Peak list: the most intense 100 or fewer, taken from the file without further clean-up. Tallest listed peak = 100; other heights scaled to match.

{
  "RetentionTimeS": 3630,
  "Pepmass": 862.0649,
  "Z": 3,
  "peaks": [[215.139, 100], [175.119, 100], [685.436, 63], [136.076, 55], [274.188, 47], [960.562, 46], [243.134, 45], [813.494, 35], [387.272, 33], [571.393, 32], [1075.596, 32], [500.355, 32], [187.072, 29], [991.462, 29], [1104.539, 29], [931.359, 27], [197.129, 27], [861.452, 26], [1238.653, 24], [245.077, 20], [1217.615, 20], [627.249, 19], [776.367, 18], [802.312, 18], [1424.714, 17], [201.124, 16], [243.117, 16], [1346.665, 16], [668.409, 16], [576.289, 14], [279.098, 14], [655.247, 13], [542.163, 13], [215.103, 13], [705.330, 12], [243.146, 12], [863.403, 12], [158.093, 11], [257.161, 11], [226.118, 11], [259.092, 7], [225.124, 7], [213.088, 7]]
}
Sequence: ELVDEEADEAHELLSQAESWQR, 0.90
Matched intensity: 35%; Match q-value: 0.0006; Order not shown by the fragments: E1-L2, V3-H11, S15-Q16, S19-Q21
Peak annotations: [(158.093, "y1-NH3"), (175.119, "y1"), (215.139, "a2"), (225.124, "b2-H2O"), (243.134, "b2"), (576.289, "y4"), (705.330, "y5"), (776.367, "y6"), (991.462, "y8"), (1104.539, "y9"), (1217.615, "y10"), (1346.665, "y11")]

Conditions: Biological source: Equus caballus. Experimental condition: material: synovial fluid; health: osteoarthritis; extract: ProteoMiner low-abundance protein enrichment, on-bead tryptic digest. Cleavage enzyme: trypsin. MS instrument: Q Exactive.